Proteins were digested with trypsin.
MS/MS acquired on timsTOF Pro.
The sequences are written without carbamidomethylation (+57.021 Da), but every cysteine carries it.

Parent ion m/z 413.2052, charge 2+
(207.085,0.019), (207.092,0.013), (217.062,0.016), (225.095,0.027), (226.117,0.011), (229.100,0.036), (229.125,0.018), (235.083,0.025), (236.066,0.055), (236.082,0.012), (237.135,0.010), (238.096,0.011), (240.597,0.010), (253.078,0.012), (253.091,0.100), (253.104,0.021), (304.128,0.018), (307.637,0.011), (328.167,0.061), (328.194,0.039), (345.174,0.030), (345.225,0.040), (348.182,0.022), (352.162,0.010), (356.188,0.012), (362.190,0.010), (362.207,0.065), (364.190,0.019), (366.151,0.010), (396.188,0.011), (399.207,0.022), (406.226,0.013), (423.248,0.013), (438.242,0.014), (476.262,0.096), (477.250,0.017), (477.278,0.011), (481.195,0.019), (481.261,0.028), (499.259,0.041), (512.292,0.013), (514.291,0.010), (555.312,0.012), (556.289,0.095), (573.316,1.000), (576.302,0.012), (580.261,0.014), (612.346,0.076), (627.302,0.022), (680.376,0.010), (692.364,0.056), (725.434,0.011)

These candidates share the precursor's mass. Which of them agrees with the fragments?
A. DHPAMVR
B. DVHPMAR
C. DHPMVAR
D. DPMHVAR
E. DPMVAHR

Candidate C. The matched b and y ions number 3 for A, 2 for B, 6 for C, 3 for D and 0 for E.

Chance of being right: 99%
Fragment annotation: 225.095 a(2); 229.100 PM internal; 229.125 y(2)-NH3; 235.083 b(2)-H2O; 253.091 b(2); 328.167 PMV internal; 328.194 y(3)-NH3; 345.225 y(3); 399.207 PMVA internal; 476.262 y(4); 481.195 b(4); 556.289 y(5)-NH3; 573.316 y(5); 580.261 b(5)